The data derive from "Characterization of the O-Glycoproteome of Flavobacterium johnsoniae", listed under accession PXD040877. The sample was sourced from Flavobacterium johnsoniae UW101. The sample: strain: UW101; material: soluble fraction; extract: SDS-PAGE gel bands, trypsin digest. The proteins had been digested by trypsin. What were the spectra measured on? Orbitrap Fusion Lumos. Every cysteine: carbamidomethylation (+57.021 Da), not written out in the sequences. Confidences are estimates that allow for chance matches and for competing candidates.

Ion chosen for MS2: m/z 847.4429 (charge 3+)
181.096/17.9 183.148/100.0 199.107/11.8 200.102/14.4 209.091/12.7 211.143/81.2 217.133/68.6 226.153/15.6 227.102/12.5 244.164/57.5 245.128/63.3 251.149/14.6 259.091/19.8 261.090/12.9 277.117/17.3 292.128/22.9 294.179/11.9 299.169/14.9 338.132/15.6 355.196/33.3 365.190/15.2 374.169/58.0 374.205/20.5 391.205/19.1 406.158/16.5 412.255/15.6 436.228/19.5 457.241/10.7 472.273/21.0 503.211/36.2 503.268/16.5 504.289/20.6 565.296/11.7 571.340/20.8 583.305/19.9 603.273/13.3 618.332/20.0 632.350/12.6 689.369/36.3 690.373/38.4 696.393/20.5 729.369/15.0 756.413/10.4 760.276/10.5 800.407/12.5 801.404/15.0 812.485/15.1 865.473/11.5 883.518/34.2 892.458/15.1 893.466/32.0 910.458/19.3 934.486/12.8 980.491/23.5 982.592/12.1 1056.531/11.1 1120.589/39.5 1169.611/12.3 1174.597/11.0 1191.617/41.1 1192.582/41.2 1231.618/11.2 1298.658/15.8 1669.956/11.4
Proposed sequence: IPKDELPTFGAEMEVAQIVVEPK (confidence 99%)
Theoretical neutral mass: 2539.3244 Da
Precursor error: -6.9 ppm
Bond coverage: 11 of 22
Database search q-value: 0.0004
Taxon: Flavobacterium johnsoniae
Annotation: 183.148: a2 | 211.143: b2 | 226.153: y2-H2O | 244.164: y2 | 299.169: int(VAQ) | 355.196: y3-H2O | 412.255: int(VAQI) | 472.273: y4 | 565.296: b5-H2O | 571.340: y5 | 583.305: b5 | 603.273: int(PTFGAE) | 696.393: b6 | 812.485: y7 | 883.518: y8 | 982.592: y9 | 1169.611: b11 | 1298.658: b12